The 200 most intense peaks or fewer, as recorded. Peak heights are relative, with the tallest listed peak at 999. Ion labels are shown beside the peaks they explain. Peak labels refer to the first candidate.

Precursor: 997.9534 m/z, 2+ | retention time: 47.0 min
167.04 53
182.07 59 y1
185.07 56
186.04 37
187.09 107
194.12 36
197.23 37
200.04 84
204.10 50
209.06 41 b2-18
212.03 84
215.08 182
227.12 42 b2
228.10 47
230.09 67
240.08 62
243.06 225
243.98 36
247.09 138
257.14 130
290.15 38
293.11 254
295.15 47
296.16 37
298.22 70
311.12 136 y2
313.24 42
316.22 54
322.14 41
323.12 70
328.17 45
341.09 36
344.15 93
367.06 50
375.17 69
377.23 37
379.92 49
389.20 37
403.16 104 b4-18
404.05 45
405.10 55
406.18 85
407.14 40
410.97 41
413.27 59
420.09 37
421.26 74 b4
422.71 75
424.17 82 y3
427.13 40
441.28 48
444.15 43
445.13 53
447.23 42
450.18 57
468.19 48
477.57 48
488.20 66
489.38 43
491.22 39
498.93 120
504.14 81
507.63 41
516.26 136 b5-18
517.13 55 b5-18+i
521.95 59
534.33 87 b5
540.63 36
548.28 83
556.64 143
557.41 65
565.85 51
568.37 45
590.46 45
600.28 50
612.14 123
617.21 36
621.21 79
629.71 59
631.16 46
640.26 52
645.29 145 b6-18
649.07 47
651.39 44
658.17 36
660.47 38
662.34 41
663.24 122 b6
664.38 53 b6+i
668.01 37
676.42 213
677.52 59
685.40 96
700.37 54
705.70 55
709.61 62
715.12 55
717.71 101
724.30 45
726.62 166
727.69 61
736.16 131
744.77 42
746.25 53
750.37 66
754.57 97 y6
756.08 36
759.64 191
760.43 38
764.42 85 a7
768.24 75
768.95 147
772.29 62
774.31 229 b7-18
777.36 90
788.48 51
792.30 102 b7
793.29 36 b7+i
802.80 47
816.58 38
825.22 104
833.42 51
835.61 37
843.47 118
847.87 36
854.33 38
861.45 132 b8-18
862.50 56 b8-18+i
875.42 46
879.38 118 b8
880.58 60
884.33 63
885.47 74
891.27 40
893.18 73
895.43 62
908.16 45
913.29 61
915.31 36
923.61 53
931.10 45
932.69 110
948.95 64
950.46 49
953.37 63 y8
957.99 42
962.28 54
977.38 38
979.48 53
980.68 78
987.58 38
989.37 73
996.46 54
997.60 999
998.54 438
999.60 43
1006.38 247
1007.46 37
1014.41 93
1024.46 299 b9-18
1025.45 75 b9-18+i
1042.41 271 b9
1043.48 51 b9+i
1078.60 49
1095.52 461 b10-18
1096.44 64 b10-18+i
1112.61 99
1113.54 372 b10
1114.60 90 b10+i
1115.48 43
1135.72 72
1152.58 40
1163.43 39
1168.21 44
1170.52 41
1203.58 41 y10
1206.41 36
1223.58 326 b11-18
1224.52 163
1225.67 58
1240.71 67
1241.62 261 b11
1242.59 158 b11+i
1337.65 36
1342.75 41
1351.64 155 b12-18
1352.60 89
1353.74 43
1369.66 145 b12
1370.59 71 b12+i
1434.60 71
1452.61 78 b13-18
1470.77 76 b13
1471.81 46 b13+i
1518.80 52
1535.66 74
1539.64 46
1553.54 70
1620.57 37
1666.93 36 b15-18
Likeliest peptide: EPGHLEESYAQQTTLEY
Reliability: 0.99
Modifications: none; Theoretical neutral mass: 1993.8905 Da; Mass error: +0.9 ppm; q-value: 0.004; Observed mass: 1993.892 Da; Residues whose order the peaks leave open: E1-P2, G3-H4

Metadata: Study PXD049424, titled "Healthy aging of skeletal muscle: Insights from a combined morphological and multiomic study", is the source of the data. Organism: Homo sapiens. Label-free proteomic profiling of healthy human skeletal muscle biopsies from two groups, to describe molecular differences in muscle under physiological conditions. The proteomes of the two groups were compared as part of a combined morphological, transcriptomic and proteomic study. The sample: material: skeletal muscle biopsy; clinical group: healthy (no neuromuscular disorder); extract: whole tissue protein lysate, tryptic digest. Digestion of the proteins employed trypsin. Run on Orbitrap Fusion Lumos, fragmented with HCD. The fragment scans are low resolution (about ±0.5 m/z).